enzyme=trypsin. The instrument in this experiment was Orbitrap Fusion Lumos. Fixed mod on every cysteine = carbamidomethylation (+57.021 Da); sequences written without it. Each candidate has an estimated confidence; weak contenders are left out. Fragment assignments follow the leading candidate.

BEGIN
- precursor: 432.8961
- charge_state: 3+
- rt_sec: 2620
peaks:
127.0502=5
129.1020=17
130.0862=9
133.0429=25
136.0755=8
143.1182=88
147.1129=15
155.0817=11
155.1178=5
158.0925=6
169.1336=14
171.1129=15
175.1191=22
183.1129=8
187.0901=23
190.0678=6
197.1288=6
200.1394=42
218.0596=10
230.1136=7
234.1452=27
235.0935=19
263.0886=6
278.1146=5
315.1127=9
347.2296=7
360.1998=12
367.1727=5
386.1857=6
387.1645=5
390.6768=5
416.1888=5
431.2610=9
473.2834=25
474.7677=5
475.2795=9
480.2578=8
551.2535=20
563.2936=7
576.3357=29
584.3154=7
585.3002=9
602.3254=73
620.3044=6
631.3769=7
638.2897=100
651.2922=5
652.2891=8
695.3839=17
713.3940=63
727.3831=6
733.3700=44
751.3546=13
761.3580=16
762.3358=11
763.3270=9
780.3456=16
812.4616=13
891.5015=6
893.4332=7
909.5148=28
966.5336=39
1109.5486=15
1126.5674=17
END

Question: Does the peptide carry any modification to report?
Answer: No, there is none to report.

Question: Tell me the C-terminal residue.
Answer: The residue is lysine (K).

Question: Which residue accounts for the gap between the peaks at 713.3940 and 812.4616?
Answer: Gap: 99.0676 | Match: valine (V) | Residue mass: 99.0684

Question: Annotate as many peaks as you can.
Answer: 147.1129 (y_1+ +K), 234.1452 (y_2+ +S), 347.2296 (y_3+ +I), 576.3357 (y_5+ +TQ), 713.3940 (y_6+ +H), 812.4616 (y_7+ +V), 909.5148 (y_8+ +P), 966.5336 (y_9+ +G), 1126.5674 (y_10+ +C), 171.1129 (b_2+ +GL), 129.1020 (y_1-H2O+), 130.0862 (y_1-NH3+), 695.3839 (y_6-H2O+), 891.5015 (y_8-H2O+), 474.7677 (y_9-H2O++), 1109.5486 (y_10-NH3+), 143.1182 (a_2+), 315.1127 (int CGP), 367.1727 (int HTQ), 480.2578 (int HTQI), 563.2936 (int PVHTQ), 133.0429 (immonium C(cam))

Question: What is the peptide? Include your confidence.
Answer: GLCGPVHTQISK
Assignment confidence: 0.99
Another precursor seems to contribute: MMEIANR, charge 2, m/z 432.71; its peaks: 175.1191 (y_1+), 263.0886 (b_2+), 360.1998 (y_3+), 473.2834 (y_4+), 602.3254 (y_5+), 733.3700 (y_6+)